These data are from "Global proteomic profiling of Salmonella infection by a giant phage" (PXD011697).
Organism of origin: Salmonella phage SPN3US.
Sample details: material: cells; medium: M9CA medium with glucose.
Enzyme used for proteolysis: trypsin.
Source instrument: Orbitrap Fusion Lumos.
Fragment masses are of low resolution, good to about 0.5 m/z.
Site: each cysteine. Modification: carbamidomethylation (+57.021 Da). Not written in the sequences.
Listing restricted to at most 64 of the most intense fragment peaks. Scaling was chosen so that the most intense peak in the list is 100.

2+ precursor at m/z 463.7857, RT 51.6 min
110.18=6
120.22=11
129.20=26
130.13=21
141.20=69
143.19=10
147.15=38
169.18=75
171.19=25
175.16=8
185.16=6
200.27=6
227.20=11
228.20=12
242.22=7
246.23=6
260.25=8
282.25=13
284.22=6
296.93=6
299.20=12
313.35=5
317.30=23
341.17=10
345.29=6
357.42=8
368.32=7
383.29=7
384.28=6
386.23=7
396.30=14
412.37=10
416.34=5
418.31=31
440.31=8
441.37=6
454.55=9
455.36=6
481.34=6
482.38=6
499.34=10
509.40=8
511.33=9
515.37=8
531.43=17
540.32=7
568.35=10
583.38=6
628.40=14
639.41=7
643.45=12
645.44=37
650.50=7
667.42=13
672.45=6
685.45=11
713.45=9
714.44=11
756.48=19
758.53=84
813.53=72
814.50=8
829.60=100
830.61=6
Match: PALNITGIK (very strong)
Mods: none | Calculated monoisotopic mass: 925.5597 Da | Precursor error: -3.0 ppm | Share of listed intensity explained: 59% | Cleavages seen: 8 of 8 | Order not fixed by the main ion series: none
Peak labels: 829.60 y8; 758.53 y7; 169.18 b2; 141.20 a2; 147.15 y1; 645.44 y6; 418.31 y4; 129.20 y1-H2O; 317.30 y3; 531.43 y5; 628.40 y6-NH3; 396.30 b4; 282.25 b3; 667.42 b7; 299.20 y3-H2O; 260.25 y2; 509.40 b5; 639.41 a7; 368.32 a4; 650.50 b7-NH3; 242.22 y2-H2O; 481.34 a5; 830.61 y8 iso1